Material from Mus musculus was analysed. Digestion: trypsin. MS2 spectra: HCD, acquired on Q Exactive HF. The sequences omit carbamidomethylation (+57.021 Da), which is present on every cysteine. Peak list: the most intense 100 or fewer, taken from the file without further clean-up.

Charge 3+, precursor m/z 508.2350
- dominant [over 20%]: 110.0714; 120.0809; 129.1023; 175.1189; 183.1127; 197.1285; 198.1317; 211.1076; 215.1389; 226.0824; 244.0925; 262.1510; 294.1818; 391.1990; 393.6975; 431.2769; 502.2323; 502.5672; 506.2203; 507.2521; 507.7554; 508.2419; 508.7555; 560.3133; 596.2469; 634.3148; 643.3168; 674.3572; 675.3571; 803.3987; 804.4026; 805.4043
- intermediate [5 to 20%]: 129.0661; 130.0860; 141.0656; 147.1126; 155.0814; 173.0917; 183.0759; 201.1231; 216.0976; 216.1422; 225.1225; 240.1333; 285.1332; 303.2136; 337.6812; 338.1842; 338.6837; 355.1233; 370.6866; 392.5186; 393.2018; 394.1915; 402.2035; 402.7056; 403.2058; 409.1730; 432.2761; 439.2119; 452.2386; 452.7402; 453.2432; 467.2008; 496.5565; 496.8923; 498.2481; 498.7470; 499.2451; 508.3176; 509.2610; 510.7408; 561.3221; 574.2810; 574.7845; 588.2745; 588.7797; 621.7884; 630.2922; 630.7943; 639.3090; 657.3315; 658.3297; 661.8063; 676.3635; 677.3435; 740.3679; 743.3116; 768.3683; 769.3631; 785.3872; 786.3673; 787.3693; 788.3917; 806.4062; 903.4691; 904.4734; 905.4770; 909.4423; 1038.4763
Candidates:
* EAFHEFQKDESR 99%
Modifications: none
Chemical formula: C66H95N19O23
Precursor error: -1.1 ppm
Explained intensity: 21%
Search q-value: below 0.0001
Protein match: Phosphorylase b kinase regulatory subunit beta (Phkb, Q7TSH2)
Neutral mass: 1521.683 Da
Residues the ladder does not order: E1-A2, F6-Q7, D9-E10
What each peak is: 110.07 imm. H, 120.08 imm. F, 173.09 a2, 175.12 y1, 183.08 b2-H2O, 262.15 y2, 392.52 y9+++, 467.20 b4-H2O, 502.23 parent-H2O+++, 502.57 parent-H2O+++ isotope, 506.22 y4, 510.74 y8-H2O++, 588.27 y9++, 588.78 y9++ isotope, 596.25 b5-H2O, 634.31 y5, 661.81 y10++, 743.31 b6-H2O, 909.44 y7, 1038.48 y8